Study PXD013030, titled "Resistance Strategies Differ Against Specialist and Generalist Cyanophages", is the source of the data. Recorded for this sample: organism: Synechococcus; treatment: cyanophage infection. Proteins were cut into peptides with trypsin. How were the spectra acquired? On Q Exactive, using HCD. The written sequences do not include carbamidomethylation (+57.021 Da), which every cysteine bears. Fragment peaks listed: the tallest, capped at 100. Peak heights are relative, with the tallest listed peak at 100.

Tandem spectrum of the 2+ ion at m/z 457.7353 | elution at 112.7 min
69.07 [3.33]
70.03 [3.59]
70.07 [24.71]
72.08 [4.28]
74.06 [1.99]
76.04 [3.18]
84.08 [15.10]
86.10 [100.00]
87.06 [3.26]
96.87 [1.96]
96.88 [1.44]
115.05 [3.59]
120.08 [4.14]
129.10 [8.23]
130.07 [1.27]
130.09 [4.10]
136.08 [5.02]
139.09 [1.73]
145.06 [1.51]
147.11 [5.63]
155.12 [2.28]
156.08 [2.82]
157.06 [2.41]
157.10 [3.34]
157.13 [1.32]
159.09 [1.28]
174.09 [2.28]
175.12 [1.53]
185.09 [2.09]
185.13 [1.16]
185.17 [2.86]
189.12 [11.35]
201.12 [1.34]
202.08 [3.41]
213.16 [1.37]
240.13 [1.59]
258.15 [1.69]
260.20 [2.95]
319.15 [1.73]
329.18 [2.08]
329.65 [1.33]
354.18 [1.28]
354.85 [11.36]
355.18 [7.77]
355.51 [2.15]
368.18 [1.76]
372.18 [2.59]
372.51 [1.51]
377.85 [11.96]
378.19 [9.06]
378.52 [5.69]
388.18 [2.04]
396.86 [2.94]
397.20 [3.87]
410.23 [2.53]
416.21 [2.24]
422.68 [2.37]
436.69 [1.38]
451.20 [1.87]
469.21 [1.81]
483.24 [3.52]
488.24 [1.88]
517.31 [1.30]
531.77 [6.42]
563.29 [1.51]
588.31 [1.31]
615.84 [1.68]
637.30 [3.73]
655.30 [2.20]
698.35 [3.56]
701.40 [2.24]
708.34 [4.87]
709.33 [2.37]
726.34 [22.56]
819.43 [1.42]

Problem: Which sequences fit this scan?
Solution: KEYFSAIG [90%]

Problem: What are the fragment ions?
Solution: y1 76.04, imm(K-17) 84.08, imm(L/I) 86.10, imm(F) 120.08, imm(Y) 136.08, internal-AI-28 157.13, internal-AI 185.13, y2 189.12, b2-18 240.13, b2 258.15, b5-18^2+ 319.15, y4-18 329.18, internal-YFSA 469.21, b5-18 637.30, b5 655.30, a6 698.35, b6-18 708.34, b6 726.34